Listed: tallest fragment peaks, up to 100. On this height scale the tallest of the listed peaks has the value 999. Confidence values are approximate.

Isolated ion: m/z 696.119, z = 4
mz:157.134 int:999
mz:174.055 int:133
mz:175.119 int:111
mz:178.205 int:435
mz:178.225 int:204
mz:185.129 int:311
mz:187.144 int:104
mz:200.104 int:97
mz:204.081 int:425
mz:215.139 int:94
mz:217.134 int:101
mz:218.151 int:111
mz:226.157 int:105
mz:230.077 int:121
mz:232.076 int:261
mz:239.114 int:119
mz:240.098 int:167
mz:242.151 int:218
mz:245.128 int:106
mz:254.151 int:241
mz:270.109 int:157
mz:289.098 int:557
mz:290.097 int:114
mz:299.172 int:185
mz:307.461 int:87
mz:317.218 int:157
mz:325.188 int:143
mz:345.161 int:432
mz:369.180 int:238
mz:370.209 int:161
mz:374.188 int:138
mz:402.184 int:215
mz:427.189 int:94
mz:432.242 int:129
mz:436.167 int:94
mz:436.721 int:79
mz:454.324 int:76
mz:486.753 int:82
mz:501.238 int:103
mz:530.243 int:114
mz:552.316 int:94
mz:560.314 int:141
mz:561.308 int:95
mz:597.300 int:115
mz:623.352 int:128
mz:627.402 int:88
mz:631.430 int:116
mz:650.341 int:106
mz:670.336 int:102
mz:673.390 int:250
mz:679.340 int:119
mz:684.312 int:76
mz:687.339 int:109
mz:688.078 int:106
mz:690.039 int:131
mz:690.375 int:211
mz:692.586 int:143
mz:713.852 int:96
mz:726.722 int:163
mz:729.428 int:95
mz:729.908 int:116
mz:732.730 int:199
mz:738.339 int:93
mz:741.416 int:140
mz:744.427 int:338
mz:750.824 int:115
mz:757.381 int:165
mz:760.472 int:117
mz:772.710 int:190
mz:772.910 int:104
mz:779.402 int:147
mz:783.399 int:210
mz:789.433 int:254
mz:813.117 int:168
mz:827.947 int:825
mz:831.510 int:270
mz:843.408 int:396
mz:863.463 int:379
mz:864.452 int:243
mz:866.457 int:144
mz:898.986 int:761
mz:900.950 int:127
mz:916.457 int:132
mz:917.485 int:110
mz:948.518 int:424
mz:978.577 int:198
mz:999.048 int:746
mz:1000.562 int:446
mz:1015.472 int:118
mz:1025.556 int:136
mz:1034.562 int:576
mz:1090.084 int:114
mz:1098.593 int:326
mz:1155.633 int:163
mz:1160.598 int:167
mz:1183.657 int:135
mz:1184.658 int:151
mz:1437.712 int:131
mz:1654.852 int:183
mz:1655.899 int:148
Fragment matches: 218.151 y2, 317.218 y3, 432.242 y4, 560.314 y5, 673.390 y6, 744.427 y7, 827.947 y15²⁺, 863.463 y16²⁺, 898.986 y17²⁺, 948.518 y18²⁺, 999.048 y19²⁺, 1034.562 y20²⁺, 690.039 y20³⁺, 1098.593 y21²⁺, 732.730 y21³⁺, 1183.657 y23²⁺, 789.433 y23³⁺, 813.117 y24³⁺, 866.457 y25³⁺, 185.129 b2, 345.161 b3, 1025.556 y20-H2O²⁺, 1090.084 y21-NH3²⁺, 157.134 a2, 200.104 int(QA), 204.081 int(C(+57.02)A-CO), 226.157 int(PK), 232.076 int(C(+57.02)A), 242.151 int(LQ), 289.098 int(C(+57.02)AG), 299.172 int(GLQ), 370.209 int(AGLQ), 402.184 int(LC(+57.02)AG), 690.375 y20³⁺ M+1
Suggested sequence: ALC(+57.02)AGLQATVAAPKNAEENKAIQDVAK - almost certain
Chemical formula: C118H201N35O40S; Cleavages seen: 16 of 26; Precursor neutral mass: 2780.447 Da

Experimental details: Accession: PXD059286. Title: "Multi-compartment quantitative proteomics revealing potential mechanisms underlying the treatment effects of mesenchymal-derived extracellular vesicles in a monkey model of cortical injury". Organism(s): Macaca mulatta. Sample details: material: depleted plasma; health: cortical injury of primary motor cortex; time: 14 days after injury (before second infusion). Proteins were proteolysed with trypsin. Note that the data were acquired on Orbitrap Fusion Lumos with HCD fragmentation.